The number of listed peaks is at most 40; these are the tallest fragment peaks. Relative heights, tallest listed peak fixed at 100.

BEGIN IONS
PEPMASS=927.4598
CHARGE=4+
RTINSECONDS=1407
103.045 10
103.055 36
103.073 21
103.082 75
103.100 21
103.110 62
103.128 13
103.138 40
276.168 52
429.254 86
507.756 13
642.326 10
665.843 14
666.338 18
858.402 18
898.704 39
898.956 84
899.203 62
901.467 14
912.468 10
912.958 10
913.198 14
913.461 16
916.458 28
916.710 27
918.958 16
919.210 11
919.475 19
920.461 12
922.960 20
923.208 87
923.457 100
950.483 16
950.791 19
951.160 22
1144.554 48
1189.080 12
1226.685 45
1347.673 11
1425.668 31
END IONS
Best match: DRGLAETDRPLPEYEGTLFSESPSSDKRAPETR
ID confidence: possible, 60%
Alternative assignments: other [possible, 40%]
Precursor neutral mass: 3705.810 Da
Annotated peaks:
923.457  prec-NH3^4 13C
923.208  prec-NH3^4
429.254  y7^2
898.956  y32^4 13C
899.203  y32^4 13C2
276.168  y2
1144.554  b31^3
898.704  y32^4
1425.668  b26^2
922.960  prec-H2O^4
858.402  b8
950.483  y25^3
665.843  y12^2
507.756  b9^2
1189.080  b21^2
642.326  b6

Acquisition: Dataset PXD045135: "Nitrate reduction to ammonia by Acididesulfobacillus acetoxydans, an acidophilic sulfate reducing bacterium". Sample: Acididesulfobacillus acetoxydans. Enzyme used for proteolysis: trypsin. How were the spectra acquired? On Orbitrap Exploris 480, using HCD.